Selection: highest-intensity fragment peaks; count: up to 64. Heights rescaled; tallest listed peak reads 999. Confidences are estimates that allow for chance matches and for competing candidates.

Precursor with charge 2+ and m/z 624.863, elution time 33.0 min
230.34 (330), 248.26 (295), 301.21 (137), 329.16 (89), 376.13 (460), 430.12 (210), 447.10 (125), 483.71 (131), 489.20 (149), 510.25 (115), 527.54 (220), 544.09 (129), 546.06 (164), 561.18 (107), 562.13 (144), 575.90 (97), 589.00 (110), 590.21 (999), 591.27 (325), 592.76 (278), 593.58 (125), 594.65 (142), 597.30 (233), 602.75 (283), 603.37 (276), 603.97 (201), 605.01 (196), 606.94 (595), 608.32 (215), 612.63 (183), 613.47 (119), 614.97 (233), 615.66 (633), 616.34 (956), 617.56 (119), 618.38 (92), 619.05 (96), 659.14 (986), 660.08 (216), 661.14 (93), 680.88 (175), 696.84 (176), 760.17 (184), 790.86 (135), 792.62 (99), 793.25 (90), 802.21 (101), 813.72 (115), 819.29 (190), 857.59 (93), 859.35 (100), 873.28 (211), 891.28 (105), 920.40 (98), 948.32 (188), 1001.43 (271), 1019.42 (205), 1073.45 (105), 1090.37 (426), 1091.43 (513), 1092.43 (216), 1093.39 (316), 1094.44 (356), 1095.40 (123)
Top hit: (+229.16)-AENDTIK(+229.16) - 99%
Elemental formula: C48[13C]8H95N11[15N]2O18
Calculated mass: 1247.7127 Da
Matched intensity: 33%
Backbone bonds with an ion: 6 of 6
Protein match: Cytoplasmic polyadenylation element-binding protein 4 (CPEB4, Q17RY0)
Location: 396-402
Species: Homo sapiens
Precursor neutral mass: 1247.711 Da
Order taken from the database: none
Peak identities:
y1 376.13
y2 489.20
y3 590.21
y5 819.29
y6 948.32
b1 301.21
b2 430.12
b3 544.09
b4 659.14
b5 760.17
b6 873.28
precursor-H2O^2 615.66
y3 iso1 591.27
b4 iso1 660.08

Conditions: Material from Homo sapiens was analysed. The enzyme used for digestion was trypsin. Instrument and fragmentation method: Orbitrap Fusion Lumos, CID. The fragment scans are low resolution (about ±0.5 m/z).